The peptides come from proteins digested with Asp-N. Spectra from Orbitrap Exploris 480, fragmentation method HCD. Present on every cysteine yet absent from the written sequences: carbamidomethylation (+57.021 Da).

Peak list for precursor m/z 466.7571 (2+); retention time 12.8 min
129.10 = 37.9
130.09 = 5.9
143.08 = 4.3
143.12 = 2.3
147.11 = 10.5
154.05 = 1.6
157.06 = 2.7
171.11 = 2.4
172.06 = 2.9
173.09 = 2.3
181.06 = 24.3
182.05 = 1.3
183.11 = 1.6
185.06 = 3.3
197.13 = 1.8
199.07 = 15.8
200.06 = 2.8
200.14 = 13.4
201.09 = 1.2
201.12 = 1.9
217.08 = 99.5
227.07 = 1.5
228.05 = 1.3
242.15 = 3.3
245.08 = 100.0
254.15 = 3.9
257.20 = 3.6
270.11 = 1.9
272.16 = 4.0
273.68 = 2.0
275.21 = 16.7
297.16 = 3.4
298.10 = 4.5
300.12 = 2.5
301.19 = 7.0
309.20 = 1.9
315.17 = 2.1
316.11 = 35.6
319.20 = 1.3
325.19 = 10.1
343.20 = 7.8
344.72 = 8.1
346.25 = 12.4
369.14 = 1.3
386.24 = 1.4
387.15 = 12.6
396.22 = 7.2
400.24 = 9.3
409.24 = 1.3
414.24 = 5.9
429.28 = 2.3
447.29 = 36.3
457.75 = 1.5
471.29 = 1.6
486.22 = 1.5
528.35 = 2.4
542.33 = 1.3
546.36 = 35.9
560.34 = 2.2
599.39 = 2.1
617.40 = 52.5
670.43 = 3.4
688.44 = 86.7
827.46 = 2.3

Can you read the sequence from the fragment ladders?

The precursor is at m/z 466.7571, its charge is 2+, and its neutral mass is 931.500 Da.

Start at 19.018 (water plus a proton) and follow the y series from the C-terminus:
y1 147.11: +128.09 = K
y2 275.21: +128.10 = K
y3 346.25: +71.04 = A
y4 447.29: +101.04 = T
y5 546.36: +99.07 = V
y6 617.40: +71.04 = A
y7 688.44: +71.04 = A
Gap from the last y ion to MH+: 244.07 = possibly D + E

b series from the N-terminal end, starting value H+ (1.007):
b2 245.08: +244.07 = possibly D + E, or M(+15.99) + P
b3 316.11: +71.03 = A
b4 387.15: +71.04 = A
b5 486.22: +99.07 = V

Result: [244.07 Da]AAVTAKK, incomplete where a mass is shown.

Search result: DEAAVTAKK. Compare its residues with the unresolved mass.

DE accounts for the 244.07 gap (calc. 244.070).
Total: 931.497 Da calculated, 931.500 Da from the precursor.

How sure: firm, 99%
Interpreted peaks: 147.11 = y1+ | 275.21 = y2+ | 346.25 = y3+ | 447.29 = y4+ | 546.36 = y5+ | 273.68 = y5++ | 617.40 = y6+ | 309.20 = y6++ | 688.44 = y7+ | 344.72 = y7++ | 409.24 = y8++ | 245.08 = b2+ | 316.11 = b3+ | 387.15 = b4+ | 486.22 = b5+ | 129.10 = y1-H2O+ | 130.09 = y1-NH3+ | 257.20 = y2-H2O+ | 429.28 = y4-H2O+ | 528.35 = y5-H2O+ | 599.39 = y6-H2O+ | 670.43 = y7-H2O+ | 400.24 = y8-H2O++ | 227.07 = b2-H2O+ | 298.10 = b3-H2O+ | 369.14 = b4-H2O+ | 217.08 = a2+ | 457.75 = parent-H2O++ | 143.08 = AA internal | 143.12 = AV-CO internal | 171.11 = AV internal | 173.09 = TA internal | 183.11 = VT-H2O internal | 200.14 = AK internal | 201.09 = EA internal | 201.12 = VT internal | 242.15 = AAV internal | 254.15 = AVT-H2O internal | 272.16 = AVT internal | 301.19 = TAK internal | 343.20 = AAVT internal